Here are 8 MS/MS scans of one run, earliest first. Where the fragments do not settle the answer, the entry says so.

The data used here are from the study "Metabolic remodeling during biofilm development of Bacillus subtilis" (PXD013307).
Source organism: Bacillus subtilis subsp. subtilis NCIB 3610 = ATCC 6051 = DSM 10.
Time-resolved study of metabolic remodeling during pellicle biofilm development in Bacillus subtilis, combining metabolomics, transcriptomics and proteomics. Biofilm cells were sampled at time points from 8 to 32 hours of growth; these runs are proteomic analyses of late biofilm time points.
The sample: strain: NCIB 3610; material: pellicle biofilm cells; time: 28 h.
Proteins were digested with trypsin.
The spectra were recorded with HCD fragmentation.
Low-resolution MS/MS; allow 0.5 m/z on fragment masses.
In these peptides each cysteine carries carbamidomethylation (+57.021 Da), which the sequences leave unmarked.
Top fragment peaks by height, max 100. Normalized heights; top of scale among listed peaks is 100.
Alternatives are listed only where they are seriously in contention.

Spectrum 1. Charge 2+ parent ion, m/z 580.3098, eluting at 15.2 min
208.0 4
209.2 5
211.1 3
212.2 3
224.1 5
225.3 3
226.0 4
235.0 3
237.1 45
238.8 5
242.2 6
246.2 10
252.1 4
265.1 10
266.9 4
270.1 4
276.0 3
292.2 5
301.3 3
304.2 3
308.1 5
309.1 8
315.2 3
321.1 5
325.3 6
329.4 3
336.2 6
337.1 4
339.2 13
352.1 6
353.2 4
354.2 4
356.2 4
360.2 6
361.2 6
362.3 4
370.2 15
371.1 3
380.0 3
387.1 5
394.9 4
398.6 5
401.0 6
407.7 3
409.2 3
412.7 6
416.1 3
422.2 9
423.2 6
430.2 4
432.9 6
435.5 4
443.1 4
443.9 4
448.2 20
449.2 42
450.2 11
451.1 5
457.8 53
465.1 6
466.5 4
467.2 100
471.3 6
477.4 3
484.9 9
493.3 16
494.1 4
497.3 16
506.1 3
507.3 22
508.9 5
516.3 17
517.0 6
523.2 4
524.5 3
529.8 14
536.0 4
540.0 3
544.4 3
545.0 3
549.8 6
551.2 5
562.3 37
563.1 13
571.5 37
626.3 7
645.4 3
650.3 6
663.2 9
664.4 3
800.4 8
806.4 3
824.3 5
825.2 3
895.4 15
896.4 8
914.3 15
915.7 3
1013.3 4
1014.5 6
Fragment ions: 246.2: y2 | 360.2: y3 | 497.3: y4 | 626.3: y5 | 824.3: y6 | 895.4: y7 | 448.2: y7++ | 529.8: y8++ | 265.1: b2 | 336.2: b3 | 663.2: b5 | 800.4: b6 | 914.3: b7 | 457.8: b7++ | 507.3: b8++ | 806.4: y6-H2O | 516.3: b4-H2O | 237.1: a2 | 308.1: a3 | 571.5: prec-H2O++ | 825.2: y6 isotope
Sequence: TYAK[+70.0419]EHNVK (fairly confident, 90%)
Error: +1.5 ppm; Explained intensity: 37%

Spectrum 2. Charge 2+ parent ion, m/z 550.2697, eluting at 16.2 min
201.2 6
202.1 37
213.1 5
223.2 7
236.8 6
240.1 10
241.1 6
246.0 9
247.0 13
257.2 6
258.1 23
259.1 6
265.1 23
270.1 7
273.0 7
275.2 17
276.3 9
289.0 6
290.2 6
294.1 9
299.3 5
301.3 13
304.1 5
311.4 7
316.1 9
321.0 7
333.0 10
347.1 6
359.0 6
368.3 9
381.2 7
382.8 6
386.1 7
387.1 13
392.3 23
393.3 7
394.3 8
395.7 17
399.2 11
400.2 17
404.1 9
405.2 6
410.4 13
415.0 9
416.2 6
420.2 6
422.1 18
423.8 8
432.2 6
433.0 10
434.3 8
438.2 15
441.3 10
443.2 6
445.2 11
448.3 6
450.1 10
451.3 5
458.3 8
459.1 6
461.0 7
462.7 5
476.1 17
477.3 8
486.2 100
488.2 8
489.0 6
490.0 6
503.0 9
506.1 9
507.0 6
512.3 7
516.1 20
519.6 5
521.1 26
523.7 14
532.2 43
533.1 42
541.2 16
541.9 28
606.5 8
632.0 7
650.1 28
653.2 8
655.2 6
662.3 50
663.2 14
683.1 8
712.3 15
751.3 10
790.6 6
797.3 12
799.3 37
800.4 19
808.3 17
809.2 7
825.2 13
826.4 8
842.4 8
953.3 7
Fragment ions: 275.2: y2 | 445.2: y4 | 662.3: y6 | 799.3: y7 | 400.2: y7++ | 202.1: b2 | 438.2: b4 | 712.3: b7 | 257.2: y2-H2O | 420.2: b4-H2O | 808.3: b8-NH3 | 541.2: prec-H2O++ | 663.2: y6 isotope | 800.4: y7 isotope | 809.2: b8-NH3 isotope
Sequence: SNVHGCGLQK (confident, 99%)
Error: +0.7 ppm; Explained intensity: 22%

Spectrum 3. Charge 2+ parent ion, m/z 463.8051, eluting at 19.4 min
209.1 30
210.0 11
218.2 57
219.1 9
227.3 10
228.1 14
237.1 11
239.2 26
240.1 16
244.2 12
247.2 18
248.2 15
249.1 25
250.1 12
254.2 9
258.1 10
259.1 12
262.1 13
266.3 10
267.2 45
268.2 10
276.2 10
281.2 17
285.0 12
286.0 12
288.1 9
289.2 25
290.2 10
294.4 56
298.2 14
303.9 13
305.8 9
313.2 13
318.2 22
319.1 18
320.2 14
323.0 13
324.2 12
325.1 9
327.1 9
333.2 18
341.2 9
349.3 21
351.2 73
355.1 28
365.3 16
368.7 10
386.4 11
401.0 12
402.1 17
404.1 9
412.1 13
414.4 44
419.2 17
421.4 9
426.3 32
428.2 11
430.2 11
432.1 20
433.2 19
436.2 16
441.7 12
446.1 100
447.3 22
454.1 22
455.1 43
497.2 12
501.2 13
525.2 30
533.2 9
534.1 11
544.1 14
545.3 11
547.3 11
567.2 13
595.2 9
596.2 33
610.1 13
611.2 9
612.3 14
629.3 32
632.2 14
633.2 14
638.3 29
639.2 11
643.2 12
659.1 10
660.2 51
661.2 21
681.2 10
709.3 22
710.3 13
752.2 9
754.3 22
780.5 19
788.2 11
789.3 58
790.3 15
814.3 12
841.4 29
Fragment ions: 218.2: y2 | 289.2: y3 | 402.1: y4 | 501.2: y5 | 629.3: y6 | 414.4: y7++ | 298.2: b2 | 426.3: b3 | 525.2: b4 | 638.3: b5 | 709.3: b6 | 780.5: b7 | 455.1: prec-H2O++ | 639.2: b5 isotope | 710.3: b6 isotope
Sequence: VK[+70.0419]QVIAAK (fairly confident, 90%)
Error: -0.4 ppm; Explained intensity: 21%

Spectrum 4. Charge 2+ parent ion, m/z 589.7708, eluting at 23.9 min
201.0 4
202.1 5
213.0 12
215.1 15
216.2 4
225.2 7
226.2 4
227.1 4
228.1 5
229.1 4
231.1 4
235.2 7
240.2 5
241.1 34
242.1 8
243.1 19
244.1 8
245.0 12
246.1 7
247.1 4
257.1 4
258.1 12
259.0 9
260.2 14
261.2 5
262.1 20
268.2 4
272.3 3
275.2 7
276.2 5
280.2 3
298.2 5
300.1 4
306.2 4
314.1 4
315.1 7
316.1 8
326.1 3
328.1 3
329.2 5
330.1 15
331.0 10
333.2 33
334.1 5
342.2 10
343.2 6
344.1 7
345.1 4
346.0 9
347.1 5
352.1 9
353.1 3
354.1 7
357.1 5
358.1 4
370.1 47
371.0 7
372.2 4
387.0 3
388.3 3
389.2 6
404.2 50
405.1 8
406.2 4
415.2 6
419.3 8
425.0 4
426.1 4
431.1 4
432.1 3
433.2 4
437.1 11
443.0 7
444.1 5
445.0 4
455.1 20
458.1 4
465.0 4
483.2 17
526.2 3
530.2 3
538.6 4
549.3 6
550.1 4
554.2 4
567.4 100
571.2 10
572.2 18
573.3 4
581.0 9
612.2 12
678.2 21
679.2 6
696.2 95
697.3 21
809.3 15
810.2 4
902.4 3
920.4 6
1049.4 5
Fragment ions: 262.1: y2 | 333.2: y3 | 404.2: y4 | 567.4: y5 | 696.2: y6 | 809.3: y7 | 920.4: y8 | 1049.4: y9 | 259.0: b2 | 370.1: b3 | 483.2: b4 | 612.2: b5 | 245.0: y2-NH3 | 315.1: y3-H2O | 316.1: y3-NH3 | 549.3: y5-H2O | 678.2: y6-H2O | 902.4: y8-H2O | 241.1: b2-H2O | 352.1: b3-H2O | 231.1: a2 | 342.2: a3 | 455.1: a4 | 581.0: prec-H2O++ | 371.0: b3 isotope | 405.1: y4 isotope | 697.3: y6 isotope | 810.2: y7 isotope
Sequence: EEE[-18.0106]IEYAASR (fairly confident, 85%) / other (doubtful, 15%)
Error: +1.6 ppm; Explained intensity: 58%

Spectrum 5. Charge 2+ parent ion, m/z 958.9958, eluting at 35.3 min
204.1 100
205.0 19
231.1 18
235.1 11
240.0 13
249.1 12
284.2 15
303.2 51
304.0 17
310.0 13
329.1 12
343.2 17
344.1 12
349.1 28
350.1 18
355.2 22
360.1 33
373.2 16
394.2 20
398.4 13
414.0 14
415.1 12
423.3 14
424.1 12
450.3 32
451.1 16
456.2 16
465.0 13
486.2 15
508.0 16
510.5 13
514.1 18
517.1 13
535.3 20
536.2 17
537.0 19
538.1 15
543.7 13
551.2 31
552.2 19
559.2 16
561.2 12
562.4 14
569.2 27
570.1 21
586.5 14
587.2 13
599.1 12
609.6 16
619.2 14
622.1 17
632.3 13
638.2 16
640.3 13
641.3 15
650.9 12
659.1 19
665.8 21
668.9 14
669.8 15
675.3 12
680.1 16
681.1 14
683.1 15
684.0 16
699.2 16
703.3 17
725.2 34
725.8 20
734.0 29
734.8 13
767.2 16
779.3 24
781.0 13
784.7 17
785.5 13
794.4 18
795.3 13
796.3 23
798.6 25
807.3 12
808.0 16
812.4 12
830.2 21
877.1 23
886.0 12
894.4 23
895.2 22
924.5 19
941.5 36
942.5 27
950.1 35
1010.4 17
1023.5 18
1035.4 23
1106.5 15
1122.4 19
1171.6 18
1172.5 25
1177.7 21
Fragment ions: 204.1: y2 | 303.2: y3 | 450.3: y4 | 551.2: y5 | 779.3: y7 | 1023.5: y9 | 587.2: b5 | 795.3: b7 | 894.4: b8 | 240.0: b2-H2O | 456.2: b4-H2O | 569.2: b5-H2O | 640.3: b6-H2O | 641.3: b6-NH3 | 950.1: prec-H2O++
Sequence: KETDLAHVDQ[+0.9840]VETFVGK (leaning, 70%) / KETDLAHVDQVETFVGK with an M+1 precursor (doubtful, 20%)
The extra dalton could be deamidation or an isotope peak.

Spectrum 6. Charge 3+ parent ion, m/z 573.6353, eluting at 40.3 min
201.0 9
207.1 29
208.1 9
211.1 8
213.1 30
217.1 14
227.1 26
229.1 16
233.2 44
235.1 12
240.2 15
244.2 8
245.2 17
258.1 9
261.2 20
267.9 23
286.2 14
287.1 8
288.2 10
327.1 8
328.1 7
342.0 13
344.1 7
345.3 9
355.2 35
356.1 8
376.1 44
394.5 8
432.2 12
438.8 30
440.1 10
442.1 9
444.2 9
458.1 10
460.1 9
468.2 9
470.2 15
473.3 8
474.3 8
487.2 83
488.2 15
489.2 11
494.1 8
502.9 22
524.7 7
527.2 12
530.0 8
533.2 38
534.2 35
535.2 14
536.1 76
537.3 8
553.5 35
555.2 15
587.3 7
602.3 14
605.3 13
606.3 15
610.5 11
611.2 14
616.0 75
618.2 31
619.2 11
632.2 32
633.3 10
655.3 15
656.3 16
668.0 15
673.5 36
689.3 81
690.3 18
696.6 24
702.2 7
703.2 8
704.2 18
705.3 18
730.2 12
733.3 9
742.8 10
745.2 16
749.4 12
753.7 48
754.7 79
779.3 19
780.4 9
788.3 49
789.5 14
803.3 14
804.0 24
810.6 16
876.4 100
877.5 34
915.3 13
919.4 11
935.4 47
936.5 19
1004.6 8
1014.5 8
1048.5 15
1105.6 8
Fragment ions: 487.2: y4 | 244.2: y4++ | 618.2: y5 | 689.3: y6 | 345.3: y6++ | 788.3: y7 | 935.4: y8 | 468.2: y8++ | 1048.5: y9 | 524.7: y9++ | 1105.6: y10 | 553.5: y10++ | 668.0: y12++ | 696.6: y13++ | 753.7: y14++ | 810.6: y15++ | 213.1: b2 | 328.1: b3 | 470.2: y4-NH3 | 488.2: y4 isotope | 619.2: y5 isotope | 690.3: y6 isotope | 789.5: y7 isotope | 936.5: y8 isotope
Sequence: VIDGNN[+0.9840]GLFVAMPSKR (leaning, 80%) / VIDGN[+0.9840]NGLFVAMPSKR (doubtful, 20%)
Positional isomers that this scan does not fully resolve.

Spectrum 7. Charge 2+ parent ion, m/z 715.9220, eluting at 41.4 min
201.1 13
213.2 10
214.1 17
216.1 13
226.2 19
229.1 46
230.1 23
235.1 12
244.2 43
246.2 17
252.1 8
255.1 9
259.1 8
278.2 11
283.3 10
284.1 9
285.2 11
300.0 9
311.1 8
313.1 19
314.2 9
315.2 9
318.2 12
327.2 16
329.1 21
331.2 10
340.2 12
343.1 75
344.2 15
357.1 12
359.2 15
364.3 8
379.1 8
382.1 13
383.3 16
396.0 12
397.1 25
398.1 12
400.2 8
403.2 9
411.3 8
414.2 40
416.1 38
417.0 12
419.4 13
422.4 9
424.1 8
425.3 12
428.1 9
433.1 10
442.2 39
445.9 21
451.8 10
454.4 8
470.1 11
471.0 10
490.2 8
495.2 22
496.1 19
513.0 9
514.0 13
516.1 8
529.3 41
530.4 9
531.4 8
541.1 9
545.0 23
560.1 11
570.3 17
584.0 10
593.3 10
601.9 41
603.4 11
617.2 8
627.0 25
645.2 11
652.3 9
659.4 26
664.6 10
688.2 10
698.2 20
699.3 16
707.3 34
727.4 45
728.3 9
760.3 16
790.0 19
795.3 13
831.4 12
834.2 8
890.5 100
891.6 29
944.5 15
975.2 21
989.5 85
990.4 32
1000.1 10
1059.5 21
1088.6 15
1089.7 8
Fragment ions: 246.2: y2 | 359.2: y3 | 416.1: y4 | 529.3: y5 | 727.4: y6 | 890.5: y7 | 445.9: y7++ | 989.5: y8 | 1088.6: y9 | 601.9: y10++ | 229.1: b2 | 343.1: b3 | 442.2: b4 | 424.1: b4-H2O | 201.1: a2 | 414.2: a4 | 707.3: prec-H2O++ | 417.0: y4 isotope | 530.4: y5 isotope | 728.3: y6 isotope | 891.6: y7 isotope | 990.4: y8 isotope | 1089.7: y9 isotope
Sequence: LDNVVYK[+70.0419]LGLAR (fairly confident, 85%) / other (doubtful, 15%)
Error: +0.1 ppm; Explained intensity: 43%

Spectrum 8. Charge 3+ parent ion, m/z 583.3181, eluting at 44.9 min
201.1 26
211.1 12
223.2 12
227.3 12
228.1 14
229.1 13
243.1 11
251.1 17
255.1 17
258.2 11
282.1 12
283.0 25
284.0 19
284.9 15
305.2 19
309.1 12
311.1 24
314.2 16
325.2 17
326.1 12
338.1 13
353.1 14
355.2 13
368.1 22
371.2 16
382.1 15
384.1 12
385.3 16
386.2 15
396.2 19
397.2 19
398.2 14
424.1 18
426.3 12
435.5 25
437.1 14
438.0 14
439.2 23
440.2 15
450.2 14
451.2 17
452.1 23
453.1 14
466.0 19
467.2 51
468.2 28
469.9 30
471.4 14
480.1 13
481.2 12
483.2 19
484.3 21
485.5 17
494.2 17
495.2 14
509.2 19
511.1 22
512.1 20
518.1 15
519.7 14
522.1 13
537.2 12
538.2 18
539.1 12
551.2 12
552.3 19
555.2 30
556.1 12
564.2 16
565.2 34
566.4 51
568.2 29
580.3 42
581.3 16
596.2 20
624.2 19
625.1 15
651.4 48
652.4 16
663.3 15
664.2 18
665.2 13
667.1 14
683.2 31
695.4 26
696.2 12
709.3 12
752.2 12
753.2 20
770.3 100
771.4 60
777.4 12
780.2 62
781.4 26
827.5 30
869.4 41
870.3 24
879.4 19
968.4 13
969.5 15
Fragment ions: no assignments
Sequence: no reliable match